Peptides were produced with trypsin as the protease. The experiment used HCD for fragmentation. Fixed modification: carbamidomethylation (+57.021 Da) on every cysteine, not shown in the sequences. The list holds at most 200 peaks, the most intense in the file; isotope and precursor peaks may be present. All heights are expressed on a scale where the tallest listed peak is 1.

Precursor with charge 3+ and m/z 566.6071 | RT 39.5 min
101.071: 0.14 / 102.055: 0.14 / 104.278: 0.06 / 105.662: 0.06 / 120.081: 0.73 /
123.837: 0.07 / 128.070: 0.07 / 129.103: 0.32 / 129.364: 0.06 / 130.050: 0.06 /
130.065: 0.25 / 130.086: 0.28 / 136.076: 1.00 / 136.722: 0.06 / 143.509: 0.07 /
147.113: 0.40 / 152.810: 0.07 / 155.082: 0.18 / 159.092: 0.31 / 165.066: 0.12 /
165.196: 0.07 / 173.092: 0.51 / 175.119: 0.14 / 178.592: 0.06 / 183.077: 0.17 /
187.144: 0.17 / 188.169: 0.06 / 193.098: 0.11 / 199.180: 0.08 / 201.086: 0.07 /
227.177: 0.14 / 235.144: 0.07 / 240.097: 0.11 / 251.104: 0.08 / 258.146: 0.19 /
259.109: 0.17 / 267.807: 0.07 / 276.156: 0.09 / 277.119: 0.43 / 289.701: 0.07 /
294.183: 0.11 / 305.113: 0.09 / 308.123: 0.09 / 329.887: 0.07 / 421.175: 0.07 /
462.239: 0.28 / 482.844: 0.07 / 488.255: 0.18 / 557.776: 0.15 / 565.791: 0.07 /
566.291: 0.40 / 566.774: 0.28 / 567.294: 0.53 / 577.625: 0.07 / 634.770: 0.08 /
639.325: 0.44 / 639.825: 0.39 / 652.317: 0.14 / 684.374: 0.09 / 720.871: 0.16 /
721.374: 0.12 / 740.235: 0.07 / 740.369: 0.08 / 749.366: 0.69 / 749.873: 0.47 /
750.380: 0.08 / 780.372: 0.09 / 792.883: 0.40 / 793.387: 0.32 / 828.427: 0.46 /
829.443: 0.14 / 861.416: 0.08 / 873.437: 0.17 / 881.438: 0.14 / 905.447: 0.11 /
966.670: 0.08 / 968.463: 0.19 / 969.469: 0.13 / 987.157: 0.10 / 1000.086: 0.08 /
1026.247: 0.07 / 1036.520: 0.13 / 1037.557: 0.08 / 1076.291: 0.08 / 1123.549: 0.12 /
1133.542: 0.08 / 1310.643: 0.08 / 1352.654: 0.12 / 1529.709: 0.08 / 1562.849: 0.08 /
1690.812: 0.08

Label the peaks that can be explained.
147.113 y1; 276.156 y2; 462.239 y3; 873.437 y6; 639.325 y9++; 720.871 y10++; 749.366 y11++; 792.883 y12++; 201.086 b2; 421.175 b4; 129.103 y1-H2O; 130.086 y1-NH3; 258.146 y2-H2O; 740.369 y11-H2O++; 183.077 b2-H2O; 240.097 b3-H2O; 173.092 a2; 308.123 internal-SGY; 101.071 Imm-Q; 102.055 Imm-E; 120.081 Imm-F; 136.076 Imm-Y; 159.092 Imm-W; 639.825 y9++ isotope; 721.374 y10++ isotope; 749.873 y11++ isotope; 750.380 y11++ 2nd isotope; 793.387 y12++ isotope

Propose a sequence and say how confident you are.
(+42.01)-ASGYFTRPWQWEK
Certainty: 99%